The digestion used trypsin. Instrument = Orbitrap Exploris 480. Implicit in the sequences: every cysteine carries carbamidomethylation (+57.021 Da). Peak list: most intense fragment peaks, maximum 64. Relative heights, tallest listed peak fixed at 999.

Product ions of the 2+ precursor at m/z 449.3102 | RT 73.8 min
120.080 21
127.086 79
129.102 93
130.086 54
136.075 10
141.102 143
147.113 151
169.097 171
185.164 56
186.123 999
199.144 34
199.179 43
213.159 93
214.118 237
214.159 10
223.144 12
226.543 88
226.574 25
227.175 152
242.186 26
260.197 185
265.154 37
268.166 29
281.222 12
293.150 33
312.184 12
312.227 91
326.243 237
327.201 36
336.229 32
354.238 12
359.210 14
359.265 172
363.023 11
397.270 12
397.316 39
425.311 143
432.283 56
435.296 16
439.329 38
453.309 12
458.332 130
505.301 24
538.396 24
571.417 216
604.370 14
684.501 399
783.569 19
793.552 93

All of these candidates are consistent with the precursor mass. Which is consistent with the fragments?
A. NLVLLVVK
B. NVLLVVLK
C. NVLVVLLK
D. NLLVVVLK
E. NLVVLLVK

Option B, NVLLVVLK. How many b and y ions match? 5 for A, 9 for B, 7 for C, 5 for D and 5 for E.

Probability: 0.99
Peak annotations:
129.102,y1-H2O
130.086,y1-NH3
147.113,y1
185.164,int. VL-CO
186.123,a2
199.144,int. VV
199.179,int. LL-CO
213.159,int. VL
214.118,b2
227.175,int. LL
242.186,y2-H2O
260.197,y2
312.227,int. LVV
326.243,int. VLL
327.201,b3
359.265,y3
425.311,int. VLLV
458.332,y4
571.417,y5
684.501,y6
783.569,y7